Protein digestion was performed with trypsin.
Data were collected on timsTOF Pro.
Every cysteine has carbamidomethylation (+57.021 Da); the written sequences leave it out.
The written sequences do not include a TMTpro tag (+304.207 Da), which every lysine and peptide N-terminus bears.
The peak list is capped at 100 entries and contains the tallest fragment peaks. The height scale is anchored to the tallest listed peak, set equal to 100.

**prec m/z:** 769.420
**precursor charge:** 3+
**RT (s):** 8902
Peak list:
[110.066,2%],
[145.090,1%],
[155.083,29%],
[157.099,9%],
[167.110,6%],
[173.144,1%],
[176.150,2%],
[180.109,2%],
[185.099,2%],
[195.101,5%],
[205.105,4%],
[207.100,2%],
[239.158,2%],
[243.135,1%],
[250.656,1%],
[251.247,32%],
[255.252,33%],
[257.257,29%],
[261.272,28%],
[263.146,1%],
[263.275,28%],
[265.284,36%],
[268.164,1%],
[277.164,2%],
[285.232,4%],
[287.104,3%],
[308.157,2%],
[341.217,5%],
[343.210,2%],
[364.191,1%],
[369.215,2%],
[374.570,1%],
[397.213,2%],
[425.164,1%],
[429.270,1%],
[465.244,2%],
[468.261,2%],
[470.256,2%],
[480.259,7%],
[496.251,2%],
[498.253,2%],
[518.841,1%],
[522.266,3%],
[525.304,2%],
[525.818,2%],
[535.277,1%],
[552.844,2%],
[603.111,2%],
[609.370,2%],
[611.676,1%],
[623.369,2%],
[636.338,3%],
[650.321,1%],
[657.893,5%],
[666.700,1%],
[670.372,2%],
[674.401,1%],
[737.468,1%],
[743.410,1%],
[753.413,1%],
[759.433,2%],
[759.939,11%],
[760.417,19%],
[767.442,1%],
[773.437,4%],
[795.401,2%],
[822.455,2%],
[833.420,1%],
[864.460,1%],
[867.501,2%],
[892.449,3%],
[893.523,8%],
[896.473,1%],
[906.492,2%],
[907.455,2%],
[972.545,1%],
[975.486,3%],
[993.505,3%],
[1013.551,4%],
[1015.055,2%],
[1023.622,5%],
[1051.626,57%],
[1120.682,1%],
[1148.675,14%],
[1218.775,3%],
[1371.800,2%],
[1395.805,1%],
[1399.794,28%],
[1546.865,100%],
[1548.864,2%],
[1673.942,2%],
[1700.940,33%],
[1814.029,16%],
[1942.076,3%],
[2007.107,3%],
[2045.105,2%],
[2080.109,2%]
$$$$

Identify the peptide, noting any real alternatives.
CGPKPPPGFPGLETML (prob. 0.99)

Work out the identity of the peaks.
263.146	y2
364.191	y3
907.455	y8
465.244	b1
522.266	b2
1051.626	b4
1148.675	b5
623.369	b6^2
1399.794	b8
1546.865	b9
822.455	b10^2
1700.940	b11
1814.029	b12
1013.551	b14-H2O^2
1023.622	a4
1120.682	a5
1371.800	a8
268.164	internal PGL
496.251	internal PPPGF
498.253	internal PGLET